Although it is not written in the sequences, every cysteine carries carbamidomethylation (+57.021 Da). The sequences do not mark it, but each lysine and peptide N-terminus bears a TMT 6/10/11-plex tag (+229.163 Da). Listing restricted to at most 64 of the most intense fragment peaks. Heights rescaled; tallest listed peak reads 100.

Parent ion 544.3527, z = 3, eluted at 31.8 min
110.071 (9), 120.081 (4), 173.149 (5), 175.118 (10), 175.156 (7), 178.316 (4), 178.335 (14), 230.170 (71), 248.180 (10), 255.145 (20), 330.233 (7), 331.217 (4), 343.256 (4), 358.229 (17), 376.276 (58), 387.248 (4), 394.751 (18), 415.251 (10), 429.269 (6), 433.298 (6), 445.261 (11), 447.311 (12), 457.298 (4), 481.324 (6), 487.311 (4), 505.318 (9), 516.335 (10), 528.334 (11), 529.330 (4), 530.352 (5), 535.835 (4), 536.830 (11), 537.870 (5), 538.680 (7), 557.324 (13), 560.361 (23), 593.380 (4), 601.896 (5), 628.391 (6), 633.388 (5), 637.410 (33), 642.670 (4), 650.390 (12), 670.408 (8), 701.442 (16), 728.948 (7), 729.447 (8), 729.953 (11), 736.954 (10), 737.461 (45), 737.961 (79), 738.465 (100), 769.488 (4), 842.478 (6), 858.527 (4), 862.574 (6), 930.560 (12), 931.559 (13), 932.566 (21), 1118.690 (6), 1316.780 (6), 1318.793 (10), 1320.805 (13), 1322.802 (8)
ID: QAQIVKEK (very strong, 99%)
Matched intensity: 30%
Bonds covered: 7 of 7
Source protein: Gamma-taxilin (TXLNG, Q9NUQ3)
Position in protein: 184-191
Stretches of unproven order: none
Ions assigned:
- y1, 376.276
- y2, 505.318
- y3, 862.574
- y4^2, 481.324
- y5^2, 537.870
- y6^2, 601.896
- y7^2, 637.410
- b1, 358.229
- b2, 429.269
- b3, 557.324
- b4, 670.408
- b7^2, 628.391
- y2-18, 487.311
- y6-17^2, 593.380
- a1, 330.233
- a3, 529.330
- parent-17^3, 538.680
- intact tag, 230.170

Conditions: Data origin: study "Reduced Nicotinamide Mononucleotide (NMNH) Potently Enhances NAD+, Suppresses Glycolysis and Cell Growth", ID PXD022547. Derived from Homo sapiens. Protease for the digest: trypsin. Precursors were fragmented using HCD; instrument: Orbitrap Fusion Lumos.